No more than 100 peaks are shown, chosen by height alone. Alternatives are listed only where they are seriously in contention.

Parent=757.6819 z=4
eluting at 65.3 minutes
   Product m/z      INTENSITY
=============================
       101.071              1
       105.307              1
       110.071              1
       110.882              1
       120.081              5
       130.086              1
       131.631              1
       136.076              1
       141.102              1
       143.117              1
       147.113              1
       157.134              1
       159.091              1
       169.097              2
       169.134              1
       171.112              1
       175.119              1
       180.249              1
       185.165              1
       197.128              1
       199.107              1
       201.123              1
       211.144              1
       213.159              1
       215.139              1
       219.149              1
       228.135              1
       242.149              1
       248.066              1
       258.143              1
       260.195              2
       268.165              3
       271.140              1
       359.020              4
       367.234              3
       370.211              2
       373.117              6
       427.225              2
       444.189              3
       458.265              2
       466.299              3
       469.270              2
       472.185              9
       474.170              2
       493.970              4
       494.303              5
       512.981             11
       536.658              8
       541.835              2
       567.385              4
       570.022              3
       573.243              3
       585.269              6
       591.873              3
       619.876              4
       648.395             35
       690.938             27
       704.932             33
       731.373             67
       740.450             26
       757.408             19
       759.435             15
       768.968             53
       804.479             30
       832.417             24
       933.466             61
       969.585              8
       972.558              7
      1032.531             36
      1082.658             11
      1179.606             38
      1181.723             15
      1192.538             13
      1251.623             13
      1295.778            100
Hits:
1. APVVVVGHPLLVGGIAGAVAAFVTTPC[+57.0215]DVLK: 0.99
Modified residues: carbamidomethylation on C27 | Molecular formula: C140H231N35O37S | Calculated monoisotopic mass: 3026.6991 Da | Precursor mass error: -0.2 ppm | Share of listed intensity explained: 81% | Bonds covered: 21 of 30 | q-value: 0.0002 | From protein: Mitochondrial carrier protein (PPAR00522_LOCUS22736, A0A7S0VRJ7) | Position in protein: 95-125 | Observed mass: 3026.698 Da
Peak labels: y1 at 147.113 | y2 at 260.195 | y6 at 731.373 | y7 at 832.417 | y8 at 933.466 | y9 at 1032.531 | y10 at 1179.606 | b2 at 169.097 | b3 at 268.165 | b4 at 367.234 | b5 at 466.299 | b8 at 759.435 | b10 at 969.585 | b11 at 1082.658 | b11^2 at 541.835 | b12 at 1181.723 | b13^2 at 619.876 | b14 at 1295.778 | b14^2 at 648.395 | b15^2 at 704.932 | b16^2 at 740.450 | b17^2 at 768.968 | b18^2 at 804.479 | y1-NH3 at 130.086 | a2 at 141.102 | internal GI-CO at 143.117 | internal PV-CO at 169.134 | internal GI at 171.112 | internal LV-CO at 185.165 | internal PV at 197.128 | internal TP at 199.107 | internal VT at 201.123 | internal PL at 211.144 | internal LV at 213.159 | internal GGI at 228.135 | internal GIA at 242.149 | internal PC[+57.0215]D at 373.117 | internal PC[+57.0215]DV at 472.185 | internal PC[+57.0215]DVL at 585.269 | imm H at 110.071 | imm F at 120.081

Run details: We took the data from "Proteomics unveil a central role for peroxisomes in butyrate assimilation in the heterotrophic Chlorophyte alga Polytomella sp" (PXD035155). The material is from Polytomella sp. SAG 198.80. Experimental condition: strain: SAG 198.80; material: cells; medium: HBP medium with butyrate (1 gC/L); time: exponential growth phase. Enzyme used for proteolysis: trypsin. The instrument was Q Exactive HF.